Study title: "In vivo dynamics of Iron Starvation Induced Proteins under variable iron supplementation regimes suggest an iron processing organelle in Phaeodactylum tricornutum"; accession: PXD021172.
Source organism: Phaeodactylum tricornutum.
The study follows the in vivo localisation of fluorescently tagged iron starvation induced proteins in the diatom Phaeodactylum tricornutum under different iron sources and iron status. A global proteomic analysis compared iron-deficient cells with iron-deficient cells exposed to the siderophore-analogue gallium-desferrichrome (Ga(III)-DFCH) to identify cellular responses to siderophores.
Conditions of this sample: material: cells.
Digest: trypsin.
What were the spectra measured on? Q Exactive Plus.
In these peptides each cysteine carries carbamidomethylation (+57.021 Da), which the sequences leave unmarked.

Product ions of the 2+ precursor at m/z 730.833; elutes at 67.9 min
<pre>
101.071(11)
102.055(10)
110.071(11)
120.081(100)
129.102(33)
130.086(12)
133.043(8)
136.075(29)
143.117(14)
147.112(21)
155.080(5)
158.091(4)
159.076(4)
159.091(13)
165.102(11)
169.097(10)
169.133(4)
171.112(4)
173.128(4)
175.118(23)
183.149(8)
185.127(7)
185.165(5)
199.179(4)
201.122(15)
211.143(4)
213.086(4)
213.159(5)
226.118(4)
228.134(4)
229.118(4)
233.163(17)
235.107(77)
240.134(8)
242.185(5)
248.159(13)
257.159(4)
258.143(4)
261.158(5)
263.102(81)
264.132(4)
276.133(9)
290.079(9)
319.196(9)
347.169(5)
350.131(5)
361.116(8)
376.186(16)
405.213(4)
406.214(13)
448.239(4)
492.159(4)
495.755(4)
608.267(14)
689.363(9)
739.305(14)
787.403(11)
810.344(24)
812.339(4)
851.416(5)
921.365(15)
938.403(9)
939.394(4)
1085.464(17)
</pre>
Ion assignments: immonium Q 101.071, immonium E 102.055, immonium F 120.081, y1-H2O 129.102, y1-NH3 130.086, immonium C(cam) 133.043, y1 147.112, internal FI-CO 233.163, a2 235.107, y2 248.159, internal FI 261.158, b2 263.102, internal FQ 276.133, internal CE 290.079, y3 319.196, internal FQA 347.169, internal CEA 361.116, b3 376.186, y4 448.239, internal AMCE 492.159, y5 608.267, y6 739.305, y7 810.344, y8-NH3 921.365, y8 938.403, y9 1085.464
Plausible peptides: {"DFIFQAMCEATK": "near certain"}
Modified residues: only the fixed ones | Matched intensity: 66% | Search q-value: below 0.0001 | Taxon: Phaeodactylum tricornutum | Precursor neutral mass: 1459.651 Da | Order taken from the database: D1-F2